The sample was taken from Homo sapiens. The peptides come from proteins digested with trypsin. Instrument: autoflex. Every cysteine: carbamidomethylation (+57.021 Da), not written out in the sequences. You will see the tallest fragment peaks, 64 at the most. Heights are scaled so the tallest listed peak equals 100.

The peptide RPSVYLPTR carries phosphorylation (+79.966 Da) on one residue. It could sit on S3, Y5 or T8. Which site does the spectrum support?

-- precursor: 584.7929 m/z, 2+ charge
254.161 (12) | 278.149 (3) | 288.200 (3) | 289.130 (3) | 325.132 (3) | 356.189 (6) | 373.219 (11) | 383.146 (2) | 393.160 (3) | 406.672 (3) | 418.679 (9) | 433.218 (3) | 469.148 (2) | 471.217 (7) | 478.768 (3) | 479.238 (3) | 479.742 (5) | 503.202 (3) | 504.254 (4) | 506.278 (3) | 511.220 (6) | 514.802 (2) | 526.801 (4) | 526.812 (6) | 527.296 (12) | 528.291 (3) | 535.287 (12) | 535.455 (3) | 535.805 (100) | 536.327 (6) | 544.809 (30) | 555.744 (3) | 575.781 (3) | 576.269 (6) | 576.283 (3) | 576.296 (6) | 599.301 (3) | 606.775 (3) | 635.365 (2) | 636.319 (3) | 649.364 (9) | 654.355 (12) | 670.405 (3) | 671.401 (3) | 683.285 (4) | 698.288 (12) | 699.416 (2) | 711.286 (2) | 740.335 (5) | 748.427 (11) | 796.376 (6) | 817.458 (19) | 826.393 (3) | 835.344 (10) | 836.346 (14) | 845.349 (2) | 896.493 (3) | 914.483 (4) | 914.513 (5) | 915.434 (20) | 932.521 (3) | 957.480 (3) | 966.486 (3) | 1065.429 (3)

The location is S3: RPS(+79.97)VYLPTR. With the modification on S3 there is a fit to y5 at 649.364 and y6 at 748.427; with it on Y5 there is not. A fit to y3 at 373.219, y5 at 649.364 and y6 at 748.427 is obtained with S3 and not with T8.

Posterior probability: 0.99
Explained peaks:
- 254.161: b2
- 356.189: y3-NH3
- 373.219: y3
- 393.160: a3
- 503.202: b4-NH3
- 535.805: precursor-H3PO4^2+
- 575.781: precursor-H2O^2+
- 576.283: precursor-NH3^2+
- 649.364: y5
- 683.285: b5
- 748.427: y6
- 796.376: b6
- 817.458: y7-H3PO4
- 896.493: b8-H3PO4
- 914.513: y8-H3PO4
- 915.434: y7